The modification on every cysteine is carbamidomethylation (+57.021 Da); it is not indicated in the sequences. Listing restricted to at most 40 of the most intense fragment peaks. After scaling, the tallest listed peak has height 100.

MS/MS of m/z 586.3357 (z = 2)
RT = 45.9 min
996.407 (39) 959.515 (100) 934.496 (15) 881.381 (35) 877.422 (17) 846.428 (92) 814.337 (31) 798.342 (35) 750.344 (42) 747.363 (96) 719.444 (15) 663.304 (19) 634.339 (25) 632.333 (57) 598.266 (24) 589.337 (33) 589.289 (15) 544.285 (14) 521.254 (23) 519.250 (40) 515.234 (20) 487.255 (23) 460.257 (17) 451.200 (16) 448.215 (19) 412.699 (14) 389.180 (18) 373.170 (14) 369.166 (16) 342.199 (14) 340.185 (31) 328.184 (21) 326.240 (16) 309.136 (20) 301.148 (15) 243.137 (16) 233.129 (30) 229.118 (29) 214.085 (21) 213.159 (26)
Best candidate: LVLVDLAGSER (high, 99%)
Chemical formula: C51H90N14O17
Mass error: -3.4 ppm
Share of listed intensity explained: 40%
Cleavages seen: 6 of 10
Residues the ladder does not order: L1-V2, G8-R11
Matched peaks: 213.159 = b2 | 326.240 = b3 | 328.184 = internal LVD | 448.215 = y4 | 519.250 = y5 | 632.333 = y6 | 747.363 = y7 | 846.428 = y8 | 959.515 = y9

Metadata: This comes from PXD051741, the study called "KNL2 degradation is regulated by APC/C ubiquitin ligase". Sample origin: Arabidopsis thaliana. Conditions of this sample: extract: IgG bead affinity purification, in-gel tryptic digest. The proteins had been digested by trypsin. Run on maXis.